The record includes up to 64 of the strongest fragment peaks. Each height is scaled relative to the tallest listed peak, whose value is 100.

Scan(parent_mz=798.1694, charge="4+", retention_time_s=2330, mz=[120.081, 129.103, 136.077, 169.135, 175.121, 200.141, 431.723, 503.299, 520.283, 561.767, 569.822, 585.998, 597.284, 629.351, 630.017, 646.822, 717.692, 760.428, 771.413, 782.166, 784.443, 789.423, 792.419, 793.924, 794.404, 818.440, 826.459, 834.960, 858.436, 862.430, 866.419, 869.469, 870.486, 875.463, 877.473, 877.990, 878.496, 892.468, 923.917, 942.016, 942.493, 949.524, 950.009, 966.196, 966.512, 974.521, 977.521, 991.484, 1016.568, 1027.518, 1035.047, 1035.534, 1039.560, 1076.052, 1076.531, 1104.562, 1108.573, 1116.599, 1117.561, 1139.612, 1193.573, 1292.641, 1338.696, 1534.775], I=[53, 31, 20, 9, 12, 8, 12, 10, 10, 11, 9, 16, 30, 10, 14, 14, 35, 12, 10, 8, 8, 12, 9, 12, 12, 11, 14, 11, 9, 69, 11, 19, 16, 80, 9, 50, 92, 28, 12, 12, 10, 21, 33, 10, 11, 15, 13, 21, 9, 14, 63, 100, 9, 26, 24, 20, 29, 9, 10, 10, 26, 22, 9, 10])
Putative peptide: AVILAHYYQRPEVQDVADFVGDSLQLSR - probable, 90%
Elemental formula: C143H221N39O44
Mass error: +7.2 ppm
Intensity explained: 34%
Backbone bonds with an ion: 11 of 27
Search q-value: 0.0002
Protein match: Quinolinate synthase (nadA, A0A8S0X3A6)
Residues: 26-53
Measured neutral mass: 3188.648 Da
Stretches of unproven order: A1-H6, Y7-Q14, D22-L24, Q25-S27
Marked peaks:
y1 +R	175.121
y4 +QLS	503.299
y7 +DSL	818.440
y8 +G	875.463
y9 +V	974.521
y22+++	862.430
b14++	834.960
b15++ +D	892.468
b16++ +V	942.016
b17++ +A	977.521
b18++ +D	1035.047
b19++ +F	1108.573
y8-NH3	858.436
y10-NH3	1104.562
parent-NH3++++	793.924
imm. F	120.081
imm. Y	136.077

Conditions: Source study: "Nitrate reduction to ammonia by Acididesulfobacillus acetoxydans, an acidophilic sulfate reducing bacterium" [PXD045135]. Origin (species): Acididesulfobacillus acetoxydans. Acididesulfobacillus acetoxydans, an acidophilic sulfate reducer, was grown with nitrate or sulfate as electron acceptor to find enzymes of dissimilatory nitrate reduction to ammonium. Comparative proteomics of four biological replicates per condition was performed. Recorded for this sample: strain: DSM 29876; material: cells; medium: anoxic basal medium with glycerol and yeast extract; time: mid-exponential phase; treatment: sulfate as electron acceptor (20 mM sulfate). The peptides result from digestion with trypsin. The instrument was Orbitrap Exploris 480, and the fragmentation method was HCD.